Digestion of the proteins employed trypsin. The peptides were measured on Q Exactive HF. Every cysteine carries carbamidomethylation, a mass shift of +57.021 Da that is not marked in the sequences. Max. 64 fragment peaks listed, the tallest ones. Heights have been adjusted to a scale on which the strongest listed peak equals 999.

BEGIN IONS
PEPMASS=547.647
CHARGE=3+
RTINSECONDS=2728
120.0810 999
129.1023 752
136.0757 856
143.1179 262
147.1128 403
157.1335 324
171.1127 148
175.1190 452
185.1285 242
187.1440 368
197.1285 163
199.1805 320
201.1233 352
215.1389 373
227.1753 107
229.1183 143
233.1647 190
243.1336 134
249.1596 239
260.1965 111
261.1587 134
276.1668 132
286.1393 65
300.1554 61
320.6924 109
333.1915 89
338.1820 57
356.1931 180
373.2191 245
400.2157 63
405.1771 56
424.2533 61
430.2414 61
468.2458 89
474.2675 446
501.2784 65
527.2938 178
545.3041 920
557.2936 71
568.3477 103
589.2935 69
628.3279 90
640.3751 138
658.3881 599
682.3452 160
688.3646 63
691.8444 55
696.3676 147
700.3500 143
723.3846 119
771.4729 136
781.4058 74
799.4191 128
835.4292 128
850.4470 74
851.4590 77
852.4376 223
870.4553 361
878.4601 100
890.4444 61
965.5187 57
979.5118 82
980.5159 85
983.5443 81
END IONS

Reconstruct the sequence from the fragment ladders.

A neutral mass of 1639.919 Da follows from the precursor at m/z 547.647 with charge 3+.

Here is the y series, read from the C-terminus and starting from water plus a proton (19.018):
y1 175.1190: +156.1012 = R
y2 276.1668: +101.0478 = T
y3 373.2191: +97.0523 = P
y4 474.2675: +101.0484 = T
y5 545.3041: +71.0366 = A
y6 658.3881: +113.0840 = L/I
y7 771.4729: +113.0848 = L/I
Step from the final y ion to the whole peptide (MH+): 869.45 = an unassigned stretch

Here is the b series, read from the N-terminus and starting from a proton (1.007):
b2 243.1336: +242.1263 = possibly E + L/I, or K + N
b? 700.3500: +457.2164 = an unassigned stretch
b? 799.4191: +99.0691 = V
b? 870.4553: +71.0362 = A
b? 983.5443: +113.0890 = L/I

Reading, N- to C-terminus: <gap 242.1263><gap 457.2164>VALLATPTR (unresolved stretches are given as masses). Read L as L or I.

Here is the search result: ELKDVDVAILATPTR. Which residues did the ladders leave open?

242.1263 = EL (calculated 242.127)
457.2164 = KDVD (calculated 457.217)
The whole peptide comes to 1639.914 Da, against 1639.919 measured.

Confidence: confident, 99%
Interpreted peaks: 175.12 (y1), 276.17 (y2), 373.22 (y3), 474.27 (y4), 545.30 (y5), 658.39 (y6), 771.47 (y7), 243.13 (b2), 700.35 (b6), 799.42 (b7), 400.22 (b7++), 870.46 (b8), 983.54 (b9), 356.19 (y3-NH3), 527.29 (y5-H2O), 640.38 (y6-H2O), 320.69 (y6-H2O++), 468.25 (b4-H2O), 682.35 (b6-H2O), 781.41 (b7-H2O), 215.14 (a2), 143.12 (internal VA-CO), 157.13 (internal AI-CO), 171.11 (internal VA), 185.13 (internal AI), 199.18 (internal IL-CO), 227.18 (internal IL), 286.14 (internal DVA), 300.16 (internal TPT)